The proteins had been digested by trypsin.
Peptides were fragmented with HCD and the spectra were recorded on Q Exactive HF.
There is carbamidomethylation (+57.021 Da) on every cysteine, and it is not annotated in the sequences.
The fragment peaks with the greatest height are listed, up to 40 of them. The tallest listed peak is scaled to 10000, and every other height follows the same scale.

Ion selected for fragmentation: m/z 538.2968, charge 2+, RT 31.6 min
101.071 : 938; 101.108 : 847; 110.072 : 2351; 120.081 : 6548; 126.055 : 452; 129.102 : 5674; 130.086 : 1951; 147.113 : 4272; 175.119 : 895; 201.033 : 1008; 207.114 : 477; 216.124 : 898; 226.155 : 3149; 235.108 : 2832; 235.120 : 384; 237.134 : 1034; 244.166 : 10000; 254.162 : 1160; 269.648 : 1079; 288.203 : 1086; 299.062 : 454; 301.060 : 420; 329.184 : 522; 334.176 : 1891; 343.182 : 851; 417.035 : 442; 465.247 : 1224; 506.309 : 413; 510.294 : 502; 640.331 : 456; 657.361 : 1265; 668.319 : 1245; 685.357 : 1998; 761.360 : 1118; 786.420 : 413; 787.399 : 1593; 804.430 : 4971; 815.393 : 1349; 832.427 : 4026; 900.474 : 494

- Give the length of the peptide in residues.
  Residue count: 8.

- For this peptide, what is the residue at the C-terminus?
  K, that is, lysine.

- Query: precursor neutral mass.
  A neutral mass of 1074.579 Da follows from (m/z − 1.00728) × 2.

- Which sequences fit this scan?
  RPHFFFPK (very high, 98%)

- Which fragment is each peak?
  imm(K) 101.11
imm(H) 110.07
imm(F) 120.08
y1-H2O 129.10
y1-NH3 130.09
y1 147.11
y2-H2O 226.16
int(PH) 235.12
b2-NH3 237.13
y2 244.17
b2 254.16
b4²⁺ 269.65
b5-H2O²⁺ 334.18
b5²⁺ 343.18
b7²⁺ 465.25
a5 657.36
b5 685.36
a6 804.43
b6-NH3 815.39
b6 832.43

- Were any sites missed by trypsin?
  The peptide contains none.

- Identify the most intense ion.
  m/z 244.166, ion y2, the last 2 residues (PK), charge 1+.